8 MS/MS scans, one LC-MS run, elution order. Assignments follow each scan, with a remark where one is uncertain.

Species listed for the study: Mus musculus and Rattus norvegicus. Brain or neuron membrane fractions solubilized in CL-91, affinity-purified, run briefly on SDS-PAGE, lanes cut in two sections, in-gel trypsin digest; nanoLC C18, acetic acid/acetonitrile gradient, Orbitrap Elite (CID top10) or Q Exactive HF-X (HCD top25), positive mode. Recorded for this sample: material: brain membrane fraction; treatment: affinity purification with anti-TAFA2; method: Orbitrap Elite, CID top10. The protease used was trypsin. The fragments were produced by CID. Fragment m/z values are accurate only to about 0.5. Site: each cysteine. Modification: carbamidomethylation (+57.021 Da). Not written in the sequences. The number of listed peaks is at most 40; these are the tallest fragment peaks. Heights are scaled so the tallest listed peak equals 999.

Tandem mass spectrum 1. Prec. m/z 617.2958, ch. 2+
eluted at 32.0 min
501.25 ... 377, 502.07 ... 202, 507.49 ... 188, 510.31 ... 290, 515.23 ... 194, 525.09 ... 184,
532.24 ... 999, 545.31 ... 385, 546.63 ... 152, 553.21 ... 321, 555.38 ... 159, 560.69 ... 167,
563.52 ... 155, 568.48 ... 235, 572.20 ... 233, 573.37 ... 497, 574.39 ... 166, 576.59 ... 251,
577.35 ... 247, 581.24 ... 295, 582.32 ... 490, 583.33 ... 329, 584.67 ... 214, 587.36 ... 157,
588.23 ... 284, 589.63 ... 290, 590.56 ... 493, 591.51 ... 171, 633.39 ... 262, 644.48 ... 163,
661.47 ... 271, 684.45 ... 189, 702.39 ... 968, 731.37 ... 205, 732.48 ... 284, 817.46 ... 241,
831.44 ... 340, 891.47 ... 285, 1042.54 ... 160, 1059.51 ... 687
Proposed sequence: (ac)-MSGVREELDR, 65%
Peak annotations: 532.24 is y4, 555.38 is b5-H2O, 573.37 is b5, 574.39 is b5 isotope, 661.47 is y5, 684.45 is b6-H2O, 702.39 is b6, 817.46 is y6, 831.44 is b7, 1042.54 is b9-NH3 or y9-H2O, 1059.51 is b9

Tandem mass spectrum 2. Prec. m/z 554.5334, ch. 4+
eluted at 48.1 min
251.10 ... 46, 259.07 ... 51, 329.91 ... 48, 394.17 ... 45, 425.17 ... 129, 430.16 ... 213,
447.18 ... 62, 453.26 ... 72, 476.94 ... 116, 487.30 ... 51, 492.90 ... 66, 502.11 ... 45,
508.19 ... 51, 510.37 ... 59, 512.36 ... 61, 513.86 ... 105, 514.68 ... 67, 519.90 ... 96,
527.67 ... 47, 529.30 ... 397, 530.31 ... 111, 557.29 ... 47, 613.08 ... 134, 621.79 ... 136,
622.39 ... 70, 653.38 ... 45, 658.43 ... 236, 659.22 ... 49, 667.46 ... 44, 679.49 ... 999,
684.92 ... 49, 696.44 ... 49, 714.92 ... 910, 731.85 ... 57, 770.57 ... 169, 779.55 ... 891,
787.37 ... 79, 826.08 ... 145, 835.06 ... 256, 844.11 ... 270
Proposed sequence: KIMGVEEADEEEEIPQLKK, 99%
Modifications: none
Calculated monoisotopic mass: 2214.1090 Da
Matched intensity: 77%
Source protein: Ankyrin repeat domain-containing protein 40 (Ankrd40, Q5SUE8)
Position in protein: 91-109
Species: Mus musculus
Residues whose order the peaks leave open: K1-G4, E12-K19
Peak annotations: 394.17 is b7²⁺, 430.16 is b4, 476.94 is y12³⁺, 487.30 is b9²⁺, 492.90 is y8²⁺, 512.36 is b5-NH3, 519.90 is y13³⁺, 529.30 is b5, 530.31 is b5 isotope, 613.08 is y10-H2O²⁺ or y5, 621.79 is y10²⁺, 658.43 is b6, 679.49 is y11²⁺, 714.92 is y12²⁺, 779.55 is y13²⁺, 787.37 is b7, 835.06 is y14-H2O²⁺, 844.11 is y14²⁺

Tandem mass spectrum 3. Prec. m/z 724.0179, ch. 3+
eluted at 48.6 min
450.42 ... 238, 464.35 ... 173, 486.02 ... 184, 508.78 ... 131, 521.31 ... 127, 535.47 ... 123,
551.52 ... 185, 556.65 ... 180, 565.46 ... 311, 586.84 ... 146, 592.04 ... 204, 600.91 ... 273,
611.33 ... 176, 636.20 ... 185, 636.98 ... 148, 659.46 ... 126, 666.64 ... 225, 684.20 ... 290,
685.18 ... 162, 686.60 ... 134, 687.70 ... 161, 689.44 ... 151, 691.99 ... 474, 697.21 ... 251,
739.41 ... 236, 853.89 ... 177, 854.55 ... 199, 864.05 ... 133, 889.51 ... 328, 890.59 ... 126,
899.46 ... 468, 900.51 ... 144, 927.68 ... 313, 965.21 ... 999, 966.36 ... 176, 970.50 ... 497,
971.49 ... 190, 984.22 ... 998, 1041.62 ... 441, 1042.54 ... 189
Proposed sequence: IQGQNKEM(ox)LAAACQM(ox)FLGK, 99%
Modifications: oxidation on M8 and oxidation on M15
Calculated monoisotopic mass: 2169.0381 Da
Matched intensity: 58%
Residues whose order the peaks leave open: I1-Q2, G3-A10, G18-K19
Peak annotations: 450.42 is y7²⁺, 464.35 is y4, 565.46 is b10²⁺, 592.04 is b11-H2O²⁺, 600.91 is b11²⁺, 611.33 is y5, 739.41 is y6, 853.89 is b15²⁺, 899.46 is y7, 900.51 is y7 isotope, 927.68 is b16²⁺, 965.21 is y17²⁺, 970.50 is y8, 971.49 is y8 isotope, 984.22 is b17²⁺, 1041.62 is y9, 1042.54 is y9 isotope

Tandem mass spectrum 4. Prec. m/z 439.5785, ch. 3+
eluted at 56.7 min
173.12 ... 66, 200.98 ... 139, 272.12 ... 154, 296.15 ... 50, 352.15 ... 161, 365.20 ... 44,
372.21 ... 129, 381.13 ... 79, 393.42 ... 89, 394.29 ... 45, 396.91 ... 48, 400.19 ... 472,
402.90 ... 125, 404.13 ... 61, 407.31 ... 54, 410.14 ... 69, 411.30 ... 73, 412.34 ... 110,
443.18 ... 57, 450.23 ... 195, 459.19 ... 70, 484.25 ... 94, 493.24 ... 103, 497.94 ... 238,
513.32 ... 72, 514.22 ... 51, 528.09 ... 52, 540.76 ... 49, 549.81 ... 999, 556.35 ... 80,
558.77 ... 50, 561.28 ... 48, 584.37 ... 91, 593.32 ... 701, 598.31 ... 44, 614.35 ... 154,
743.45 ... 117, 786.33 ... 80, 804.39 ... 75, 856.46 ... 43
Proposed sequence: ISLEIM(ox)TLQPR, 99%
Modifications: oxidation on M6
Calculated monoisotopic mass: 1315.7170 Da
Matched intensity: 75%
Residues whose order the peaks leave open: I1-S2, L3-E4, P10-R11
Peak annotations: 173.12 is a2, 200.98 is b2 or y3²⁺, 272.12 is y2, 296.15 is b3-H2O, 352.15 is b6²⁺, 372.21 is y6-H2O²⁺, 381.13 is y6²⁺, 400.19 is y3, 402.90 is b7²⁺, 443.18 is b4, 450.23 is b8-H2O²⁺, 459.19 is b8²⁺, 493.24 is y8-H2O²⁺, 513.32 is y4, 549.81 is y9-H2O²⁺, 556.35 is b5, 558.77 is y9²⁺, 593.32 is y10-H2O²⁺, 614.35 is y5, 786.33 is b7-H2O, 804.39 is b7, 856.46 is y7-H2O

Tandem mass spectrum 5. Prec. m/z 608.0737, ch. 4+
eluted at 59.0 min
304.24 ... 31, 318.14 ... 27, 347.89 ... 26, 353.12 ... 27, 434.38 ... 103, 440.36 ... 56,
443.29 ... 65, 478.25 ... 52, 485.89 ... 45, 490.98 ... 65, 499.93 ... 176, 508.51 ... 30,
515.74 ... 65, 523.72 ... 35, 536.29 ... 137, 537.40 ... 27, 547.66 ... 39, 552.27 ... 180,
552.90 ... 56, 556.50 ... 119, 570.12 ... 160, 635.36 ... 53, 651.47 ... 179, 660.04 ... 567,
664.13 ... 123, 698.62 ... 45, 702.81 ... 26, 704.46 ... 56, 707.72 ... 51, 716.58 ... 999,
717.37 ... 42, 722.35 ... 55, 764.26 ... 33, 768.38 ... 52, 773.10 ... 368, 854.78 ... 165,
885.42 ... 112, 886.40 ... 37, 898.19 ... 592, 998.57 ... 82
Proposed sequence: NHGQVVSYLLQSGADREILTTK, 90%
Modifications: none
Calculated monoisotopic mass: 2428.2710 Da
Matched intensity: 81%
Residues whose order the peaks leave open: N1-V5, Q11-S12, G13-R16, E17-K22
Peak annotations: 434.38 is b8-H2O²⁺ or y12-H2O³⁺, 443.29 is b8²⁺, 499.93 is b9²⁺, 536.29 is b5, 537.40 is b5 isotope, 552.27 is y10²⁺, 556.50 is b10²⁺, 570.12 is y15³⁺ or b16-H2O³⁺, 635.36 is b6, 660.04 is y12²⁺, 664.13 is b12²⁺, 704.46 is y6, 716.58 is y13²⁺, 722.35 is b7, 773.10 is y14²⁺, 854.78 is y15²⁺ or b16-H2O²⁺, 885.42 is b8, 886.40 is b8 isotope, 898.19 is y16²⁺, 998.57 is b9

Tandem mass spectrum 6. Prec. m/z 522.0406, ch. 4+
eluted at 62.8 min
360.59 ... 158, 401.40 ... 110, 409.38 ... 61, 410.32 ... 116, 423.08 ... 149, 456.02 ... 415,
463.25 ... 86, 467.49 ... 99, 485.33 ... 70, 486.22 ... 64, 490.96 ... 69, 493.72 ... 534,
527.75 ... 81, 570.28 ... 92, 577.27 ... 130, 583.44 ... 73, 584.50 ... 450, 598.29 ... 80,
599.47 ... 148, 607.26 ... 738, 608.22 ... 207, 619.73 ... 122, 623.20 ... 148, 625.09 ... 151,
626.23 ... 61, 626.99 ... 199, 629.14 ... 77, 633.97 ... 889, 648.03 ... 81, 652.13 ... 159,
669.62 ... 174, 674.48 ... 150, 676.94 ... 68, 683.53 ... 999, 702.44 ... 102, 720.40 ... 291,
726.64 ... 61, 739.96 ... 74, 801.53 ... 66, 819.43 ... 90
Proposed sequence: ISAPLTKVDEIVVLSGDNSK, 90%
Modifications: none
Calculated monoisotopic mass: 2084.1365 Da
Matched intensity: 58%
Residues whose order the peaks leave open: I1-T6, K7-E10, S15-G16, D17-K20
Peak annotations: 410.32 is y8²⁺, 463.25 is y4, 527.75 is b10²⁺, 583.44 is b6, 584.50 is b11²⁺, 607.26 is y6, 608.22 is y6 isotope, 625.09 is b12-H2O²⁺, 633.97 is b12²⁺, 674.48 is b13-H2O²⁺, 683.53 is b13²⁺, 702.44 is y7-H2O, 720.40 is y7, 739.96 is b14²⁺, 801.53 is y8-H2O, 819.43 is y8

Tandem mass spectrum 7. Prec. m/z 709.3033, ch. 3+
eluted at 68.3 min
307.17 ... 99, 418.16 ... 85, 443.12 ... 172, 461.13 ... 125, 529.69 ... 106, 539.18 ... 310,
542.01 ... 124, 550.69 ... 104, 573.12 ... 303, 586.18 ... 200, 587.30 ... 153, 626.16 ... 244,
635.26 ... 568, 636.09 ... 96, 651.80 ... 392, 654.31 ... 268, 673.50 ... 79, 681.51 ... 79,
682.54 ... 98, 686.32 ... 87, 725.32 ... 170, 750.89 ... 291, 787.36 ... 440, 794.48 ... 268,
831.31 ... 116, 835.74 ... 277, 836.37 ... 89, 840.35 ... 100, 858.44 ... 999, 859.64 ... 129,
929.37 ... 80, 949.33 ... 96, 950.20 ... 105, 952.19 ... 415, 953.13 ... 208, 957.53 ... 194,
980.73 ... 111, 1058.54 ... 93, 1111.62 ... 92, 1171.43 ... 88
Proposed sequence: M(ox)FFTCGPNEAMVVSGFCR, 85%
Modifications: oxidation on M1
Calculated monoisotopic mass: 2124.8890 Da
Matched intensity: 33%
Residues whose order the peaks leave open: M1-P7, N8-E9, G15-R18
Peak annotations: 539.18 is y4, 550.69 is b9²⁺, 586.18 is b10²⁺, 626.16 is y5, 635.26 is y11²⁺, 651.80 is b11²⁺, 725.32 is y6, 750.89 is b13²⁺, 794.48 is b14²⁺, 1171.43 is b10

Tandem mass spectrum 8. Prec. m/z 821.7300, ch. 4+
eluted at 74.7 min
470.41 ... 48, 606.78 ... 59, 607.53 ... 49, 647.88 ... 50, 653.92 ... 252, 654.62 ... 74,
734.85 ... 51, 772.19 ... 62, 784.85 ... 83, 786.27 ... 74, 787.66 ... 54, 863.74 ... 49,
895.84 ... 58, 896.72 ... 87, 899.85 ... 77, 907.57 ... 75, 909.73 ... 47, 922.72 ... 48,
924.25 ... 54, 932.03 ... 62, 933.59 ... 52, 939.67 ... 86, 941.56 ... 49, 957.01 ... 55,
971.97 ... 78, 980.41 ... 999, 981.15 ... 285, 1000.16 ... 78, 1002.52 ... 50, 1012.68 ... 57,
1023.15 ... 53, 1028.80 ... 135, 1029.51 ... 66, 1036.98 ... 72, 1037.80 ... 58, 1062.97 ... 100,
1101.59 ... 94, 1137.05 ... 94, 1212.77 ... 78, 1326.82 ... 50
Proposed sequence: VTSEVNRLLAELPASVHALTGVDLSKIPLIK, 90%
Modifications: none
Calculated monoisotopic mass: 3282.8915 Da
Matched intensity: 46%
Residues whose order the peaks leave open: V1-T2, S3-L9, P13-I27, P28-K31
Peak annotations: 470.41 is y4, 653.92 is y19³⁺, 980.41 is y19²⁺, 1012.68 is b9, 1028.80 is y29³⁺, 1036.98 is y20²⁺, 1101.59 is y21²⁺, 1137.05 is y22²⁺, 1212.77 is b11